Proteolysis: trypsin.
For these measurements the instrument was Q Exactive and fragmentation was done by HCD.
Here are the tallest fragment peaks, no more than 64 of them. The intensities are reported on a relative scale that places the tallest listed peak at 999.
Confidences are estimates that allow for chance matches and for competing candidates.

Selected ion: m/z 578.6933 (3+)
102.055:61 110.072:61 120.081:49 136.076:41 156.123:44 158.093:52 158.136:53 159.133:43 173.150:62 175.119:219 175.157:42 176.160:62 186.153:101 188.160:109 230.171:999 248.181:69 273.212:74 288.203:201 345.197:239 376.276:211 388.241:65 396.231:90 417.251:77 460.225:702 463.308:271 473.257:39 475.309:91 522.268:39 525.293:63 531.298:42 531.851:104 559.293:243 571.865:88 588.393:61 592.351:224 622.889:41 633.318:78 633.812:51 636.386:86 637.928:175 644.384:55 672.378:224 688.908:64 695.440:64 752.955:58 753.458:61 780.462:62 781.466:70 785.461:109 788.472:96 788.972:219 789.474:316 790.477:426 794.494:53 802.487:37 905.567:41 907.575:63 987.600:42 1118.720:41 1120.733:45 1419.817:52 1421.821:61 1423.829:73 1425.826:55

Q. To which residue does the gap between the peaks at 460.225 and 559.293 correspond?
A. The difference is 99.068, which corresponds to valine (V), residue mass 99.068.

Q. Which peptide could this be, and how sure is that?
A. (+229.16)-DDVLLK(+229.16)ESK(+229.16)
Chance of being right: 99%

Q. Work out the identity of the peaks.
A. 102.055 -> imm. E; 230.171 -> tag ion; 345.197 -> b1; 376.276 -> y1; 460.225 -> b2; 463.308 -> y2; 475.309 -> y4^2+; 531.298 -> a3; 531.851 -> y5^2+; 559.293 -> b3; 571.865 -> b6^2+; 588.393 -> y6^2+; 592.351 -> y3; 636.386 -> b7^2+; 637.928 -> y7^2+; 644.384 -> a4; 672.378 -> b4; 695.440 -> y8^2+; 785.461 -> b5

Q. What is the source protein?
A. Myomesin 2 (Myom2, Q14BI5), residues 319 to 327.

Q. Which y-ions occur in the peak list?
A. y1, y2, y3, y4, y5, y6, y7 and y8.